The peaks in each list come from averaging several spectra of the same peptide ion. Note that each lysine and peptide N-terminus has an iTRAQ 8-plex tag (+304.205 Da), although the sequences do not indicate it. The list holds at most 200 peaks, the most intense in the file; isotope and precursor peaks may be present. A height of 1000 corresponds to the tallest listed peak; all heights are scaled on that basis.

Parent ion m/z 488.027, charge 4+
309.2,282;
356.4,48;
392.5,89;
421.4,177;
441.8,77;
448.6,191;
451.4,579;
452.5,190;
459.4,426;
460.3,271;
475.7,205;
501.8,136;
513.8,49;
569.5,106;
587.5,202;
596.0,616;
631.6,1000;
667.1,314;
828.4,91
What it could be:
- AAVAAAENGLAPTHPVR - high
Chemical formula: C78[13C]7H141N26[15N]O25
Explained intensity: 50%
Cleavages seen: 3 of 16
Source protein: 14-3-3-like protein GF14 epsilon (GRF10, P48347)
Protein positions: 155-171
Species: Arabidopsis thaliana
Annotation:
* 596.0 = y11++
* 631.6 = y12++
* 421.4 = y12+++
* 667.1 = y13++
* 309.2 = b4++
* 501.8 = b8++ or y15+++

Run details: The sample was sourced from Arabidopsis thaliana. Acquired with CID fragmentation. Low-resolution MS/MS; allow 0.5 m/z on fragment masses.